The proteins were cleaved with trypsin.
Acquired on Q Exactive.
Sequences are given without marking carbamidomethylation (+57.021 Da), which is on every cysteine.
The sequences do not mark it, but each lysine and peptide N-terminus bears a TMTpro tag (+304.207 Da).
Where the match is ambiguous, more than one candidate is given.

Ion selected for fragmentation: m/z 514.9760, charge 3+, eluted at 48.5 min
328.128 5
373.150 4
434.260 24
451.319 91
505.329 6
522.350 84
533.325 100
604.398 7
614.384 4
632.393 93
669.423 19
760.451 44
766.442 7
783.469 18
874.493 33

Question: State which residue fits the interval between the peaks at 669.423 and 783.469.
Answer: The spacing of 114.046 matches asparagine (N), whose residue mass is 114.043.

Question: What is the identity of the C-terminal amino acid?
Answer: Lysine, symbol K.

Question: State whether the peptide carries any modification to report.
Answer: Modifications to report: none.

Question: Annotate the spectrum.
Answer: b1 at 434.260, y1 at 451.319, a2 at 505.329, b2 at 533.325, a3 at 604.398, b3-18 at 614.384, b3 at 632.393, y3 at 669.423, b4 at 760.451, y4-17 at 766.442, y4 at 783.469, b5 at 874.493

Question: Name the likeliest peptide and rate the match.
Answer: EVVQNFAK (prob. 99%)

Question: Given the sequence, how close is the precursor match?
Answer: The theoretical value, m/z 514.9760, yields a relative error of -0.1 ppm.